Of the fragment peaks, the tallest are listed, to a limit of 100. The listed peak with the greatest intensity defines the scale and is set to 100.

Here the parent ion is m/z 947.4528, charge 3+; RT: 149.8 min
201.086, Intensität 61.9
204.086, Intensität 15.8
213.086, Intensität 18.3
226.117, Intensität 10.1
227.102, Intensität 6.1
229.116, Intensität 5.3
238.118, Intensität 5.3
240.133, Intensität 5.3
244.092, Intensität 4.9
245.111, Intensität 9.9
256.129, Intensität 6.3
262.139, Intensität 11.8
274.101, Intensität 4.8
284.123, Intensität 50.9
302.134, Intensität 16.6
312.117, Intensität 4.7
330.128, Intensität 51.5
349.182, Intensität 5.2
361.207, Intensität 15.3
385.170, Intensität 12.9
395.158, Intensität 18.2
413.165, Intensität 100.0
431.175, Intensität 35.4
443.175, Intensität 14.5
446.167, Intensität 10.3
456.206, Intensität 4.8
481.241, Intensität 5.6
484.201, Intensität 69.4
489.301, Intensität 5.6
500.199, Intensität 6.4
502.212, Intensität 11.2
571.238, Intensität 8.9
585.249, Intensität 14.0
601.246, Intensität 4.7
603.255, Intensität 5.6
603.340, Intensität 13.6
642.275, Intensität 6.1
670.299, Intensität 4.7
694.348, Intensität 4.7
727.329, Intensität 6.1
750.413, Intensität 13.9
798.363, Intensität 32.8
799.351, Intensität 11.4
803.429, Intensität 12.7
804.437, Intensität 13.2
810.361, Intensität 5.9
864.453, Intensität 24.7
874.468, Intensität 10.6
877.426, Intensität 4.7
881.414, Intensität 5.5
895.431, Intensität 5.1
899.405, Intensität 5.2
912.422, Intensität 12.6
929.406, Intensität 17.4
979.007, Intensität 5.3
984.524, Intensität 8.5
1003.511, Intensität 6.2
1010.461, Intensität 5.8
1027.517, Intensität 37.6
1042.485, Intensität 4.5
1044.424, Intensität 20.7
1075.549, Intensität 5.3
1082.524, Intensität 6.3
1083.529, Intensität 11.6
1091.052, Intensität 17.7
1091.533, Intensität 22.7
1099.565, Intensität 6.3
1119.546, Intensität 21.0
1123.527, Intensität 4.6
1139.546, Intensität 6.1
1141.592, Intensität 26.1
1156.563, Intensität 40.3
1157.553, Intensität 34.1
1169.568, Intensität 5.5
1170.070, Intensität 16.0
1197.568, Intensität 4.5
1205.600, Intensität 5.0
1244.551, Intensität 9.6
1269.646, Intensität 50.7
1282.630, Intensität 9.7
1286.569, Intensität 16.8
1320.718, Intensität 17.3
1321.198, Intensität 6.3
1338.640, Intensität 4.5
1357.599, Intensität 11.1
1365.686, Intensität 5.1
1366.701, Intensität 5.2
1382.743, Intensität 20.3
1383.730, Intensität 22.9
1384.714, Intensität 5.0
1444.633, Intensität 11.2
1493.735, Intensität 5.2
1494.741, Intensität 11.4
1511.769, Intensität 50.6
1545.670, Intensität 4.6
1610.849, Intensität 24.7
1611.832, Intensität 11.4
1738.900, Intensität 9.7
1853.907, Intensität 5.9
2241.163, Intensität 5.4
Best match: (ac)-SAETATGPTEDQVEILEYNFNKVDK (near certain)
Modifications: acetylation on the N-terminus
Theoretical neutral mass: 2839.3400 Da
Precursor mass error: -1.2 ppm
Matched intensity: 54%
Backbone bonds with an ion: 18 of 24
From protein: Homeodomain-only protein (HOPX, F7EU10)
Residues: 20-44
Protein's organism: Macaca mulatta
Precursor neutral mass: 2839.337 Da
Marked peaks:
201.086 → b2
229.116 → VE internal
238.118 → TGP-H2O internal
244.092 → DQ internal
245.111 → y2-NH3
256.129 → TGP internal
262.139 → y2
302.134 → a3
312.117 → b3-H2O
330.128 → b3
361.207 → y3
385.170 → GPTE internal
413.165 → b4-H2O
431.175 → b4
443.175 → PTED internal
484.201 → b5-H2O
489.301 → y4
502.212 → b5
571.238 → PTEDQ internal
585.249 → b6-H2O
603.255 → b6
603.340 → y5
642.275 → b7-H2O
670.299 → PTEDQV internal
750.413 → y6
864.453 → y7
1027.517 → y8
1082.524 → y18-NH3²⁺
1119.546 → y19²⁺
1156.563 → y9
1170.070 → y20²⁺
1205.600 → y21²⁺
1269.646 → y10
1494.741 → y12-NH3
1511.769 → y12
1610.849 → y13
1738.900 → y14
1853.907 → y15
Likely also present: VDDKDKIEGVGAATSAELDMPFYEDK [z=3] - y6 798.363, y7 929.406, y8 1044.424, b10 1099.565, y11 1357.599, y12 1444.633, y13 1545.670

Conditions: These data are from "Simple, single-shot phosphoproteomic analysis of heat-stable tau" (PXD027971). Species in the dataset: Macaca mulatta and Rattus norvegicus. Sample conditions: material: dorsolateral prefrontal cortex; time: 19.5 years of age; age group: aged, low tau phosphorylation; extract: heat-stable fraction, total lysate (unenriched). The sample was digested using trypsin. Data acquired on Q Exactive.